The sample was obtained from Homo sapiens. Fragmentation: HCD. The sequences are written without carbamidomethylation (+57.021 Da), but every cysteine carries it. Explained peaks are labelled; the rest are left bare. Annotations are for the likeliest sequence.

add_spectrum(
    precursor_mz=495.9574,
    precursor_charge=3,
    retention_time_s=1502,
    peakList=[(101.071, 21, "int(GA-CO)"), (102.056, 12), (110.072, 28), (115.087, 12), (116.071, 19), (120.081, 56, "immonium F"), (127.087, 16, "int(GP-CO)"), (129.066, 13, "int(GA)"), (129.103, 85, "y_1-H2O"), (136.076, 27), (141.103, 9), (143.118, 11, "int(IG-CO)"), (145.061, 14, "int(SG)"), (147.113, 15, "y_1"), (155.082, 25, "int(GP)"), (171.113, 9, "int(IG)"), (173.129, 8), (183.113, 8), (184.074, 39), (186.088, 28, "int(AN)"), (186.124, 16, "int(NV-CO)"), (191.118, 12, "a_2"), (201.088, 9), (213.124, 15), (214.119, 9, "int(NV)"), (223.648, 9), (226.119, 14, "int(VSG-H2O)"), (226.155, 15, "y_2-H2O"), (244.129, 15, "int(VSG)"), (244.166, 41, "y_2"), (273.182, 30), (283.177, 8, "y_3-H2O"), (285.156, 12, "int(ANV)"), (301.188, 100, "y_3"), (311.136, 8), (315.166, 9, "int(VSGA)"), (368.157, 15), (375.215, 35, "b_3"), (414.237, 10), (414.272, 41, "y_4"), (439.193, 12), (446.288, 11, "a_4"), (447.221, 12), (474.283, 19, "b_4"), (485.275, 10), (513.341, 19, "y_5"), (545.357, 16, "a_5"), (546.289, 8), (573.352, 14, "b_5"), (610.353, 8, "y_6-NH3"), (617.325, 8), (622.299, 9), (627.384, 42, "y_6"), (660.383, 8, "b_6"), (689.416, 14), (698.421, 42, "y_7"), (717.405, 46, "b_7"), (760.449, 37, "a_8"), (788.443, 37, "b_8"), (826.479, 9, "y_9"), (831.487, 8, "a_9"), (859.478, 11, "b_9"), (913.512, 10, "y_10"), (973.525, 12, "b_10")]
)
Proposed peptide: AFRVVSGAANVIGPK
Assignment confidence: secure, 99%
Modified residues: none
Calculated mass: 1484.8463 Da
Mass error: +2.7 ppm
Explained intensity: 75%
Bond coverage: 12 of 14
Source protein: Protein FAM3A (FAM3A, P98173)
Position in protein: 71-85
Taxon: Homo sapiens
Order taken from the database: A1-R3